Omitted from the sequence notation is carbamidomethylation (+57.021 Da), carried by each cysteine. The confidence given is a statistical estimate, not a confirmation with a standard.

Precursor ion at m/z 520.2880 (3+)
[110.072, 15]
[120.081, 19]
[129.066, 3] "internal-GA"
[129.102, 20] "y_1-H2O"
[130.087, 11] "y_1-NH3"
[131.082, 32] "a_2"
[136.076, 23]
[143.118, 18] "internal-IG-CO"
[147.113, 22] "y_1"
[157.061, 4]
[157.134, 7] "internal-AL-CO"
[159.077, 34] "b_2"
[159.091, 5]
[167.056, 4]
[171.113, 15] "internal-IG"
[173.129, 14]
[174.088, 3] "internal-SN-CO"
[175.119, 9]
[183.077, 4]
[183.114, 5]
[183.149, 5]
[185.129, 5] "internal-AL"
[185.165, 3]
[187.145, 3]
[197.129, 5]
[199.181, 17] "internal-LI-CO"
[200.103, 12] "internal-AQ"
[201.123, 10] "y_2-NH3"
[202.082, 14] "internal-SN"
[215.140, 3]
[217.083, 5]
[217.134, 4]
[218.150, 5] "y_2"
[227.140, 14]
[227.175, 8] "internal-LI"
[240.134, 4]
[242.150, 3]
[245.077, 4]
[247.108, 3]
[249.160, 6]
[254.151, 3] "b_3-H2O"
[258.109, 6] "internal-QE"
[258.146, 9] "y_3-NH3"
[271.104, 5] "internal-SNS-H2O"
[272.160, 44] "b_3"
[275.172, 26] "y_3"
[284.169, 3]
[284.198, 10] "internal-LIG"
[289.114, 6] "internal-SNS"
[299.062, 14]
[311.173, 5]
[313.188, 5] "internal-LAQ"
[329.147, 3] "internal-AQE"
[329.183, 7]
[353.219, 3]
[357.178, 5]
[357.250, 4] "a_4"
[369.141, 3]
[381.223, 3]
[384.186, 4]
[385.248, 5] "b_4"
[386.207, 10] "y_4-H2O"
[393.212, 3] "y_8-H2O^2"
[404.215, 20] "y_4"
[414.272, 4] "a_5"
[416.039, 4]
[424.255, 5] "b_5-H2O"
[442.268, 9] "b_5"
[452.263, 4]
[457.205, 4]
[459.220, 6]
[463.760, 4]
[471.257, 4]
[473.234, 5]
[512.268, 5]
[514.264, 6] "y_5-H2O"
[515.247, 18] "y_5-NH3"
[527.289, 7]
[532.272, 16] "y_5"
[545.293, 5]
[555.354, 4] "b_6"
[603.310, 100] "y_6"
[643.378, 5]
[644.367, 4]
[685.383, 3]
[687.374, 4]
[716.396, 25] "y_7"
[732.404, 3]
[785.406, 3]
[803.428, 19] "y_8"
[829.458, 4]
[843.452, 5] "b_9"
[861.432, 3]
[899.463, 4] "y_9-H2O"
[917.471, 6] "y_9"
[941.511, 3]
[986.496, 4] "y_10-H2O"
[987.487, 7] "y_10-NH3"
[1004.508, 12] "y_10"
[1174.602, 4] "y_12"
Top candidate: SALIGLSNSLAQEGAK [confident]
PTMs: none; Molecular formula: C66H115N19O24; Calculated mass: 1557.8362 Da; Precursor mass error: +3.8 ppm; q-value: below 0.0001; Precursor neutral mass: 1557.842 Da; Residues whose order the peaks leave open: S1-A2

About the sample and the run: The proteins had been digested by trypsin. Precursor fragmentation: HCD.